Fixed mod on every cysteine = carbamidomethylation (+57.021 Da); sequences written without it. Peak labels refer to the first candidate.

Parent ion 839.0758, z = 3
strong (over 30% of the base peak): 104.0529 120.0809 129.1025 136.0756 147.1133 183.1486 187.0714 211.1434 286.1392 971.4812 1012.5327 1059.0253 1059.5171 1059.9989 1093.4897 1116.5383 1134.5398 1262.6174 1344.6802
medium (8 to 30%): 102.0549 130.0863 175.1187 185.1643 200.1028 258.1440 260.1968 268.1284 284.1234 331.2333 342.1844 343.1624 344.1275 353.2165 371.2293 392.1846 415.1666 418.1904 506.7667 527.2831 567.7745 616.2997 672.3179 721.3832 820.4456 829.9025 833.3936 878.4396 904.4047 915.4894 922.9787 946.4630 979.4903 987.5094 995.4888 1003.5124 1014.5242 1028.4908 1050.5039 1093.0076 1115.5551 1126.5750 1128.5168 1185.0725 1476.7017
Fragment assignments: y1 147.11, y2 260.20, y3 331.23, y21++ 1115.56, b2 187.07, b3 286.14, b6 527.28, b10 971.48, b11 1134.54, b13 1344.68, y1-H2O 129.10, y1-NH3 130.09, y20-NH3++ 1050.50, y23-NH3++ 1185.07, b3-H2O 268.13, b11-H2O 1116.54, a1 102.05, a3 258.14, precursor-NH3+++ 833.39, PL-CO internal 183.15, PL internal 211.14, PLM internal 342.18, imm. M 104.05, imm. Y 136.08
Assignment: EGVIGATSQQYPLMMAALGVEAIK + a calcium ion in place of two protons (+37.947 Da) (site open) - 40%; else anything else - 60%

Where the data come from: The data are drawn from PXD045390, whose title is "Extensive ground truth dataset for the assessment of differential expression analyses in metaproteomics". Digestion protease: trypsin. Spectra were recorded on Orbitrap Exploris 480 using HCD fragmentation.